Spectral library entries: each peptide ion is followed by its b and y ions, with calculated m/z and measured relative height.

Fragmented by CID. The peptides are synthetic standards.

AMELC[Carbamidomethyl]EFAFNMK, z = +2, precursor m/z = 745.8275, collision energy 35
278.153	143	y2
332.127	216	b3
379.189	7	y6^2
392.196	644	y3
443.710	12	y7^2
445.212	178	b4
539.265	859	y4
580.267	46	y9^2
605.242	159	b5
610.302	881	y5
644.789	320	y10^2
710.309	164	y11^2
734.285	257	b6
757.370	424	y6
881.353	343	b7
886.413	590	y7
952.390	509	b8
1046.443	999	y8
1099.459	596	b9
1159.527	627	y9
1213.502	188	b10
1288.570	297	y10
1344.542	256	b11

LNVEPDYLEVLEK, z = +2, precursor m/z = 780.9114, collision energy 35
228.134	38	b2
276.155	4	y2
327.203	59	b3
389.239	23	y3
447.253	1	y7^2
456.245	153	b4
488.308	21	y4
553.292	60	y9^2
553.298	60	b5
617.350	33	y5
617.814	33	y10^2
667.348	24	y11^2
668.325	9	b6
724.369	19	y12^2
730.435	29	y6
831.388	10	b7
893.498	20	y7
944.472	11	b8
1008.525	18	y8
1073.515	10	b9
1105.578	999	y9
1172.583	24	b10
1234.620	237	y10
1285.667	11	b11
1333.689	151	y11
1414.710	9	b12
1447.731	2	y12

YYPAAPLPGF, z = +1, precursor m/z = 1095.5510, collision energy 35
320.160	132	y3
327.134	3	b2
424.187	11	b3
433.245	9	y4
495.224	11	b4
530.297	522	y5
566.261	128	b5
601.334	134	y6
663.314	39	b6
672.372	6	y7
769.424	999	y8
776.398	610	b7
873.451	28	b8
930.472	187	b9
932.488	19	y9

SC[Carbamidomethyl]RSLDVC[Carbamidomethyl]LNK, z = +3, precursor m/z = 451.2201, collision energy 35
147.113	37	y1
202.589	4	b3^2
246.105	33	b4^2
248.070	63	b2
261.156	109	y2
267.639	159	y4^2
302.647	203	b5^2
317.173	288	y5^2
360.161	535	b6^2
374.240	449	y3
374.687	449	y6^2
404.171	40	b3
409.695	397	b7^2
431.229	72	y7^2
474.745	18	y8^2
489.710	124	b8^2
491.203	58	b4
534.270	999	y4
546.252	135	b9^2
552.795	180	y9^2
604.287	282	b5
632.810	75	y10^2
633.339	514	y5
719.314	340	b6
748.366	412	y6
818.383	141	b7
861.450	10	y7
948.482	5	y8
978.413	9	b8
1091.497	5	b9

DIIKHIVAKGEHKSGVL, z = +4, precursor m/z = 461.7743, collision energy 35
132.102	12	y1
203.124	6	b5^3
214.131	3	y6^3
229.118	59	b2
231.170	17	y2
252.163	7	y5^2
257.145	23	y7^3
273.841	4	b7^3
276.152	7	y8^3
288.192	4	y3
297.520	9	b8^3
304.182	18	b5^2
320.692	33	y6^2
340.218	9	b9^3
342.202	44	b3
359.226	20	b10^3
360.724	43	b6^2
375.224	25	y4
375.552	25	y11^3
385.214	12	y7^2
402.240	23	b11^3
410.258	29	b7^2
413.247	230	y12^3
413.725	230	y8^2
445.777	73	b8^2
458.933	1	y13^3
470.297	8	b4
490.624	35	b13^3
501.632	116	y14^3
503.319	51	y5
509.824	31	b9^2
513.291	117	y10^2
519.635	19	b14^3
538.335	13	b10^2
539.326	999	y15^3
562.825	249	y11^2
571.665	381	b16^3
577.021	62	y16^3
602.856	16	b11^2
607.356	62	b5
619.367	134	y12^2
640.378	26	y6
671.385	21	b12^2
687.896	227	y13^2
720.440	21	b6
735.433	41	b13^2
751.944	7	y14^2
769.420	5	y7
778.949	2	b14^2
807.460	4	b15^2
808.486	19	y15^2
819.509	6	b7
826.442	19	y8
856.994	1	b16^2
890.546	5	b8
954.537	2	y9
1018.641	1	b9
1025.574	1	y10
1124.642	2	y11
1204.705	1	b11
1237.726	1	y12

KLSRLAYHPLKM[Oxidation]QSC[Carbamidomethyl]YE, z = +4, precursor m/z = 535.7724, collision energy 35
162.445	1	b4^3
165.113	2	b3^2
200.139	2	b5^3
242.186	8	b2
243.163	6	b4^2
278.173	3	b7^3
299.705	3	b5^2
311.124	189	y2
329.218	9	b3
335.224	7	b6^2
416.756	4	b7^2
471.154	107	y3
481.191	64	y7^2
485.615	999	b12^3
491.216	32	y11^3
514.895	39	y12^3
528.301	4	b13^3
533.811	1	b9^2
537.733	1	y8^2
552.590	41	y13^3
557.312	77	b14^3
558.186	150	y4
586.260	366	y9^2
590.353	202	b10^2
598.404	5	b5
604.624	231	y14^3
633.634	113	y15^3
669.441	12	b6
671.329	545	y16^3
686.245	26	y5
727.919	18	b12^2
736.321	20	y11^2
771.839	11	y12^2
791.948	40	b13^2
828.381	20	y13^2
832.504	15	b7
833.280	30	y6
835.464	21	b14^2
906.432	18	y14^2
915.479	22	b15^2
961.375	61	y7
969.563	17	b8
1006.490	2	y16^2
1066.616	1	b9
1074.459	2	y8
1171.512	4	y9
1179.700	1	b10
1308.571	1	y10

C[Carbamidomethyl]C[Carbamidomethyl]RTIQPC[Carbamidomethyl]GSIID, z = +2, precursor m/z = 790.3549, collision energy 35
247.129	8	y2
321.069	7	b2
360.213	12	y3
410.184	7	b6^2
447.245	5	y4
477.170	37	b3
504.266	13	y5
538.725	17	b8^2
567.236	37	b9^2
578.217	18	b4
610.752	110	b10^2
630.324	21	y11^2
664.297	12	y6
667.294	565	b11^2
691.301	211	b5
723.836	960	b12^2
761.350	999	y7
819.360	949	b6
889.408	100	y8
916.413	19	b7
1002.492	20	y9
1076.443	51	b8
1103.540	55	y10
1133.465	43	b9
1220.497	44	b10
1259.641	14	y11
1333.581	52	b11
1419.672	2	y12

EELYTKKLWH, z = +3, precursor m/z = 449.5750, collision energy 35
156.077	183	y1
228.124	46	y3^2
259.092	50	b2
292.171	84	y4^2
342.156	38	y2
356.219	77	y5^2
372.177	25	b3
382.695	8	b6^2
406.742	741	y6^2
446.742	4	b7^2
455.240	62	y3
488.274	999	y7^2
503.284	9	b8^2
535.240	61	b4
544.816	609	y8^2
583.335	56	y4
596.324	193	b9^2
609.338	55	y9^2
636.288	5	b5
711.430	6	y5
764.383	4	b6
812.478	5	y6
892.477	1	b7

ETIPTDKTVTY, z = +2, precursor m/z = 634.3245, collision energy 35
182.081	37	y1
231.098	27	b2
283.129	444	y2
306.174	1	y5^2
344.182	111	b3
382.197	11	y3
393.206	1	b7^2
441.234	7	b4
462.737	557	y8^2
483.245	7	y4
493.264	18	b9^2
519.279	174	y9^2
542.282	4	b5
543.787	298	b10^2
569.803	1	y10^2
611.340	36	y5
657.309	24	b6
726.367	28	y6
785.404	8	b7
827.415	25	y7
886.452	24	b8
924.467	999	y8
985.520	539	b9
1037.551	31	y9
1086.568	156	b10
1138.599	1	y10

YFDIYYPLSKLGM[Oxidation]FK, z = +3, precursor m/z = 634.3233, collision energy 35
221.112	1	y3^2
294.181	1	y2
306.165	1	y5^2
311.139	57	b2
370.212	1	y6^2
413.728	2	y7^2
426.166	69	b3
441.217	1	y3
498.238	8	y4
518.797	21	y9^2
539.250	29	b4
600.328	99	y10^2
611.322	9	y5
681.860	348	y11^2
702.313	15	b5
702.366	15	b11^2
738.402	136	y12^2
795.915	999	y13^2
804.394	2	b13^2
826.449	2	y7
865.377	7	b6
869.450	77	y14^2
877.929	1	b14^2
939.533	1	y8
962.429	1	b7
1036.586	7	y9
1075.514	1	b8
1162.546	1	b9
1199.649	1	y10
1290.641	1	b10